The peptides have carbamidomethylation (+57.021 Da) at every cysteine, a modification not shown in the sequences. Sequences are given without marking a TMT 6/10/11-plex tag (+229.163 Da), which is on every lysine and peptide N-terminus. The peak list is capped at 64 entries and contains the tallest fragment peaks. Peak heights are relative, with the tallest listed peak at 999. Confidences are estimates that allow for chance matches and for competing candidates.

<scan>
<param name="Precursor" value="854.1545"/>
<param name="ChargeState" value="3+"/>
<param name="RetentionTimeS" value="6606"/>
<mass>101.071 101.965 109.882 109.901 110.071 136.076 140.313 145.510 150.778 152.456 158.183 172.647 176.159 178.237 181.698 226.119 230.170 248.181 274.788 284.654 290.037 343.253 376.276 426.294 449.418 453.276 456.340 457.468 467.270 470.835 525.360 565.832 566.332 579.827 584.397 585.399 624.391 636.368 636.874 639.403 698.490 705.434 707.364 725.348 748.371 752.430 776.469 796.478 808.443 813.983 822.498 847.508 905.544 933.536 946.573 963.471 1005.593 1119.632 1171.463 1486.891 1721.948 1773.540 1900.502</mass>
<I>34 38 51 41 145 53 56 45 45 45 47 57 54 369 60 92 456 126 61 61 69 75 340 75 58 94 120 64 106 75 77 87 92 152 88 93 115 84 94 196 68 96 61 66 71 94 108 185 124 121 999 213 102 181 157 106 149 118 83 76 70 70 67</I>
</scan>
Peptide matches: {"LIQPDHPQISQQVAASLEK": "high"}
PTMs: only the fixed ones; Molecular formula: C108[13C]8H192N28[15N]2O34; Calculated monoisotopic mass: 2559.4426 Da; Error: -0.4 ppm; Protein match: HECT domain-containing protein (HERC4, A0ABI7Z8A8); Species: Felis catus; Order taken from the database: P4-D5, P7-Q8, S10-Q12, S16-E18
Labelled peaks:
cleaved tag	230.170
y1+	376.276
y6+	847.508
b5+	796.478
b6+	933.536
y7+	946.573
b8++	579.827
immonium H	110.071
b2+	456.340
y5+	776.469
b6++	467.270
a6+	905.544
y4+	705.434
b9++ iso1	636.874
b3+	584.397
b9++	636.368
b1+	343.253
immonium Q	101.071

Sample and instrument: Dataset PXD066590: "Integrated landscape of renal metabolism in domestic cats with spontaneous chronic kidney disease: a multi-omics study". Taxon: Felis catus. The digesting enzyme was trypsin. The mass spectrometer used for acquisition was Orbitrap Fusion Lumos.